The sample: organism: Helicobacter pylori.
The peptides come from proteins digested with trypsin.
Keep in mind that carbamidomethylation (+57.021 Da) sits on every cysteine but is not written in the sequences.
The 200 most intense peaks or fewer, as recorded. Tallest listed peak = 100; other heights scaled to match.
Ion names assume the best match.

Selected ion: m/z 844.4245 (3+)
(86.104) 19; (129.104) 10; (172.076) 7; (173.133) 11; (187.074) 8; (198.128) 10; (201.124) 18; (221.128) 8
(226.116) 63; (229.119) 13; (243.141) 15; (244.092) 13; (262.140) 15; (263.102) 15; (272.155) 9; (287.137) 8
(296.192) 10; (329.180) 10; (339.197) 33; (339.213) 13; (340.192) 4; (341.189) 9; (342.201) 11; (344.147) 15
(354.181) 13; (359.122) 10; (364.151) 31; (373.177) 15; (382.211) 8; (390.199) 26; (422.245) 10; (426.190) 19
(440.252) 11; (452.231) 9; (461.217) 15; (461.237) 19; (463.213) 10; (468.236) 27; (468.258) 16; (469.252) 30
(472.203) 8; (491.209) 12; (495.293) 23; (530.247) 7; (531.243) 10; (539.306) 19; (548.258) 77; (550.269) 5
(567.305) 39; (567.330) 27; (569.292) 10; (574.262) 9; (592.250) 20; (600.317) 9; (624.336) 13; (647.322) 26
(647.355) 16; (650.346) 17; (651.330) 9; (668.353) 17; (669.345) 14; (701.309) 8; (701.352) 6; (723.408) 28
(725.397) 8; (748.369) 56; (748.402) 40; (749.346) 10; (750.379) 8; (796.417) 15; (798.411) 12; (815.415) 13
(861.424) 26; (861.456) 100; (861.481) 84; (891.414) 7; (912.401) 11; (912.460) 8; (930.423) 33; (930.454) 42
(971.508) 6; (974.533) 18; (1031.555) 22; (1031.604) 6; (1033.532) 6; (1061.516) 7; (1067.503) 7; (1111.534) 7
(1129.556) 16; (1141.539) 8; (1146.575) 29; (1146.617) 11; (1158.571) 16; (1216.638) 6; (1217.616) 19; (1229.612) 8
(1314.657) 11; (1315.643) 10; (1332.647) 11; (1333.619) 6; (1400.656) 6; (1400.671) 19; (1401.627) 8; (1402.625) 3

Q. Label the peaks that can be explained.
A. 129.104 (a2), 244.092 (internal AN[+0.9840]G), 262.140 (y2), 287.137 (internal SAQ), 342.201 (internal IEV), 344.147 (internal DID), 359.122 (internal DAN[+0.9840]G), 364.151 (internal TFD), 373.177 (y3-NH3), 382.211 (b4), 390.199 (y3), 461.237 (y4), 495.293 (b5), 530.247 (y5-H2O), 531.243 (y5-NH3), 548.258 (y5), 600.317 (y12-H2O++), 624.336 (b6), 723.408 (b7), 748.369 (y7), 861.456 (y8), 971.508 (b9), 974.533 (y9), 1031.555 (y10), 1129.556 (y11-NH3), 1146.617 (y11), 1217.616 (y12), 1314.657 (b12), 1315.643 (y13-NH3), 1332.647 (y13)

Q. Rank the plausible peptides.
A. GVPQIEVTFDIDAN[+0.9840]GILTVSAQDK - 95%

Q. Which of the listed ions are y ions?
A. y2, y3, y4, y5, y7, y8, y9, y10, y11, y12 and y13.